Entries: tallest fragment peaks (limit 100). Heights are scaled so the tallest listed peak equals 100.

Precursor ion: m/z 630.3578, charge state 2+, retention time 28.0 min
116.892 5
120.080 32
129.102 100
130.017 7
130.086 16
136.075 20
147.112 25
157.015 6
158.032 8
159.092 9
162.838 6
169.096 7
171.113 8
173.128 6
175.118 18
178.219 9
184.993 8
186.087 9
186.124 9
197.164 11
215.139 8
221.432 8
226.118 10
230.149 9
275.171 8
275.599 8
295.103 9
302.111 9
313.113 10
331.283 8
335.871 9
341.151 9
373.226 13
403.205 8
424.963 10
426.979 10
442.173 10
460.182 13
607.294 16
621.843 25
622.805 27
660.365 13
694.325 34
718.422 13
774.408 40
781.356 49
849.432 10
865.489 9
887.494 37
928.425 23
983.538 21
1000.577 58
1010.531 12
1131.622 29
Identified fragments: y1-H2O = 129.102; y10 = 1000.577; y8 = 774.408; y9 = 887.494; y11 = 1131.622; p-NH3(2+) = 621.843; y1 = 147.112; y1-NH3 = 130.086; b3 = 373.226; y7 = 660.365; y3 = 275.171
Interpretation: KMIINALNSGAK (confidence 99%)
Mods: none
Chemical formula: C54H98N16O16S
Share of listed intensity explained: 40%
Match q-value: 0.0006
From protein: Malate synthase (Fjoh_1738, A5FJ45)
Neutral mass: 1258.701 Da
Stretches of unproven order: A6-S9, G10-A11
Likely co-fragmented peptide: EGGSFSSGFGNGR, 2+, precursor 629.77. Ions: y1 = 175.118; y4 = 403.205; y6 = 607.294; y7 = 694.325; y8 = 781.356; y9 = 928.425

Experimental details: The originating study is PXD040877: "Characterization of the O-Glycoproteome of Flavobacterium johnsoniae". The sample derives from Flavobacterium johnsoniae UW101. Conditions of this sample: strain: UW101; extract: SDS-PAGE gel bands, trypsin digest. The proteins underwent trypsin digestion. Measured on Orbitrap Fusion Lumos.